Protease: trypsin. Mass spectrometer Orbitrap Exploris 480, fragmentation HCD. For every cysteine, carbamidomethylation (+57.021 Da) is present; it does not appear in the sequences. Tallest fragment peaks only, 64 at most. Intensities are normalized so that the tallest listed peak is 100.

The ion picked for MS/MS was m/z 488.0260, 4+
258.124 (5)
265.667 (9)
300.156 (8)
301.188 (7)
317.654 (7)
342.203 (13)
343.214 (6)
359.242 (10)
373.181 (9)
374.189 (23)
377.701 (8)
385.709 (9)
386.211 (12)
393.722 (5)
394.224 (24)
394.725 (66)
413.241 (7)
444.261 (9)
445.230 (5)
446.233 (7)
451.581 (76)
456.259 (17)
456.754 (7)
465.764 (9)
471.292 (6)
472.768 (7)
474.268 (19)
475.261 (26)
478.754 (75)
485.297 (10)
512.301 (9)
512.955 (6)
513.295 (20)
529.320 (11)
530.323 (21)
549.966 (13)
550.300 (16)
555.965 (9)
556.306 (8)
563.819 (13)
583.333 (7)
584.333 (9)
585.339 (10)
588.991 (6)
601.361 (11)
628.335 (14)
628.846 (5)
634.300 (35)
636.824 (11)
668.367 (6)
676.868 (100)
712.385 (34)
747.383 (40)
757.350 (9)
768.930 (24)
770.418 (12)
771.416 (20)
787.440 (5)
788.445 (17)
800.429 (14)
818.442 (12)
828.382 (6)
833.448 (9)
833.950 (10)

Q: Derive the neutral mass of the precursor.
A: Evaluating 4 × (m/z − 1.00728) gives 1948.075 Da.

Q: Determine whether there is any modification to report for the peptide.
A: Nope.

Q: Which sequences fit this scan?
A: {"LAVELAPESKPETVPGRR": "confident, 99%"}

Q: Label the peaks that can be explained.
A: 485.297 -> y4+ | 343.214 -> y6++ | 456.259 -> y8++ | 563.819 -> y10++ | 628.335 -> y11++ | 676.868 -> y12++ | 451.581 -> y12+++ | 712.385 -> y13++ | 475.261 -> y13+++ | 768.930 -> y14++ | 512.955 -> y14+++ | 833.448 -> y15++ | 555.965 -> y15+++ | 588.991 -> y16+++ | 413.241 -> b4+ | 300.156 -> int. AVE | 342.203 -> int. VEL | 833.950 -> y15++ iso1
Likely also present: QVLCDALR (2+), giving 359.242 -> y3+ | 474.268 -> y4+ | 634.300 -> y5+ | 747.383 -> y6+